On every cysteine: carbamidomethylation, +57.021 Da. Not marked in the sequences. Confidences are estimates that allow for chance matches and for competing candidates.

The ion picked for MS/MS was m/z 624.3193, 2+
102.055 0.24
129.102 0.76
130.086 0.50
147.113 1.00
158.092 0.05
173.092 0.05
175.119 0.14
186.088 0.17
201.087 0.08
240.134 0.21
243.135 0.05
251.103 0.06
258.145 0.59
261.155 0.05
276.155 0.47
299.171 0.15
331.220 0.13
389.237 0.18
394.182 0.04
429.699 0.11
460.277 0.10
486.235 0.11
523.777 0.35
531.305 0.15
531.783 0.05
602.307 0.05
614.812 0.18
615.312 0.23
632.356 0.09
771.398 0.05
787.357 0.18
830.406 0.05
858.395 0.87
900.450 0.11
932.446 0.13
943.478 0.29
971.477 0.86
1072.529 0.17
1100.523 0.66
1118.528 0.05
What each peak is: y1 at 175.119; y2 at 331.220; y4 at 531.305; y9^2 at 531.783; b2 at 186.088; b3 at 299.171; b6 at 602.307; y7-18 at 830.406; y8-17 at 932.446; a2 at 158.092; prec-18^2 at 615.312; E immonium at 102.055
Match: NAITTTDAERR (fairly high, 90%)
Modified residues: none
Elemental formula: C49H86N18O20
Calculated mass: 1246.6266 Da
Precursor error: -2.0 ppm
Intensity explained: 16%
Bond coverage: 6 of 10
Species: Nasonia vitripennis
Neutral mass: 1246.624 Da
Likely co-fragmented peptide: AEERETAALEK/2 at m/z 623.82, with y1 at 147.113; b2 at 201.087; y2 at 276.155; y3 at 389.237; y4 at 460.277; b4 at 486.235; b7 at 787.357; b8 at 858.395; b9 at 971.477; b10 at 1100.523

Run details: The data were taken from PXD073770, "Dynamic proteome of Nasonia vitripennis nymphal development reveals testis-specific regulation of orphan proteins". The sample comes from Nasonia vitripennis. The peptides come from proteins digested with trypsin. For these measurements the instrument was Q Exactive HF.